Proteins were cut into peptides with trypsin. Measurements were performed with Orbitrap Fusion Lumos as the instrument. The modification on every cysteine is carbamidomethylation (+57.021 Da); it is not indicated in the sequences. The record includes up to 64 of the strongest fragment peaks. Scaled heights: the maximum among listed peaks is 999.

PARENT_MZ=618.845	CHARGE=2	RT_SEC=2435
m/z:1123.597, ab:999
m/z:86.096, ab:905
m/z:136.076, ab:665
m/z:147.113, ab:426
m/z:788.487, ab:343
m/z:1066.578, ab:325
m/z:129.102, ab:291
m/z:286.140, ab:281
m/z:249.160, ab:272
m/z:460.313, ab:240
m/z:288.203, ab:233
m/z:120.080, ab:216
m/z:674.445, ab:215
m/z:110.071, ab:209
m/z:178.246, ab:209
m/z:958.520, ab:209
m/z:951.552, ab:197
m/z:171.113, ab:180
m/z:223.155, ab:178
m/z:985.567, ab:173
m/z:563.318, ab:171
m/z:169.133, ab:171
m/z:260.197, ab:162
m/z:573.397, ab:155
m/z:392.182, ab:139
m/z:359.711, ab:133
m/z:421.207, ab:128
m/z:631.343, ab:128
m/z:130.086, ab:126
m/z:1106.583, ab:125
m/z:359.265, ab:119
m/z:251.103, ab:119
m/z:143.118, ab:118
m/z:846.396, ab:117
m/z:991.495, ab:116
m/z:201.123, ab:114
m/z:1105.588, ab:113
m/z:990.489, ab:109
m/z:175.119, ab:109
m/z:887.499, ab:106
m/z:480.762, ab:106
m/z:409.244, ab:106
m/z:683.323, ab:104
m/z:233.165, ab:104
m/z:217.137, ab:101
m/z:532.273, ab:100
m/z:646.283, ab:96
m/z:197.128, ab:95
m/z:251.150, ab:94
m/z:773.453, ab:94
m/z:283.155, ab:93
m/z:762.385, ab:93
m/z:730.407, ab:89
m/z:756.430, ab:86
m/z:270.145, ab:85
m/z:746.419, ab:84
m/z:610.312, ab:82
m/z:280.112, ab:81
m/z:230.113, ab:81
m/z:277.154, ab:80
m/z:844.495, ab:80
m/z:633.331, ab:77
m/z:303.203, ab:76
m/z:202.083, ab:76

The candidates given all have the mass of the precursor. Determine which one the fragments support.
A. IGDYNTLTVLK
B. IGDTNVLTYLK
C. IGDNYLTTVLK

The answer is A, IGDYNTLTVLK. Counting the matched b and y ions gives 12 for A, 7 for B and 10 for C.

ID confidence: secure, 99%
Fragment ions:
* 86.096 = immonium L/I
* 129.102 = y(1)-H2O
* 130.086 = y(1)-NH3
* 136.076 = immonium Y
* 143.118 = a(2)
* 147.113 = y(1)
* 171.113 = b(2)
* 201.123 = internal-TV
* 260.197 = y(2)
* 286.140 = b(3)
* 359.265 = y(3)
* 460.313 = y(4)
* 573.397 = y(5)
* 646.283 = b(6)-H2O
* 674.445 = y(6)
* 788.487 = y(7)
* 951.552 = y(8)
* 1066.578 = y(9)
* 1105.588 = y(10)-H2O
* 1106.583 = y(10)-NH3
* 1123.597 = y(10)